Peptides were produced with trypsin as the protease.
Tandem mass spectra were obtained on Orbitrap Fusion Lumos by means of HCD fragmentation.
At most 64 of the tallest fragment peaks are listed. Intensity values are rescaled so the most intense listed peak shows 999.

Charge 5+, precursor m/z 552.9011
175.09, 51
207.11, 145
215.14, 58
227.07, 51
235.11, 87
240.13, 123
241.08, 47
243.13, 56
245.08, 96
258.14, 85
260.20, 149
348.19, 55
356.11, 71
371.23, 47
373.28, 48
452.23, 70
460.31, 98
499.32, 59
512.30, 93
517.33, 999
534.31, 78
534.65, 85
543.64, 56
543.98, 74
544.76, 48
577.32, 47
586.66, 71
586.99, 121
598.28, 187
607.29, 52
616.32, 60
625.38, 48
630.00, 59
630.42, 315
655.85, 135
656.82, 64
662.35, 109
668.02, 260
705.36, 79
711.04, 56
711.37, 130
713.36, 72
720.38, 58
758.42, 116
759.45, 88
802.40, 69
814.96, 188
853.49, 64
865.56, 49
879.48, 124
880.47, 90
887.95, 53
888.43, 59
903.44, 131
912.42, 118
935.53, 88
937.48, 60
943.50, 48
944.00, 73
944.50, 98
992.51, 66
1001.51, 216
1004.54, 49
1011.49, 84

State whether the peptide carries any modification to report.
The answer is no.

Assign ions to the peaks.
260.20 y2 +LK, 373.28 y3 +I, 460.31 y4 +S, 517.33 y5 +G, 630.42 y6 +L, 759.45 y7 +E, 512.30 b4, 625.38 b5 +I, 853.49 b7 +LD, 758.42 b13^2, 814.96 b14^2 +I, 543.64 b14^3, 879.48 b15^2 +E, 586.66 b15^3, 944.00 b16^2 +E, 1001.51 b17^2 +D, 668.02 b17^3, 711.04 b18^3 +E, 499.32 y5-H2O, 371.23 y7-H2O^2, 992.51 b17-H2O^2, 215.14 int(IE-CO), 227.07 int(ED-H2O), 240.13 int(LGS-H2O), 243.13 int(IE), 245.08 int(ED), 258.14 int(LGS), 543.98 b14^3 iso1, 586.99 b15^3 iso1, 711.37 b18^3 iso1, 944.50 b16^2 iso1

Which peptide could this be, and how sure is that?
KVFHILDKDKSGFIEEDELGSILK
Estimated confidence: 99%
Not ruled out: none close

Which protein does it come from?
Parvalbumin alpha (Pvalb, P32848), residues 46 to 69.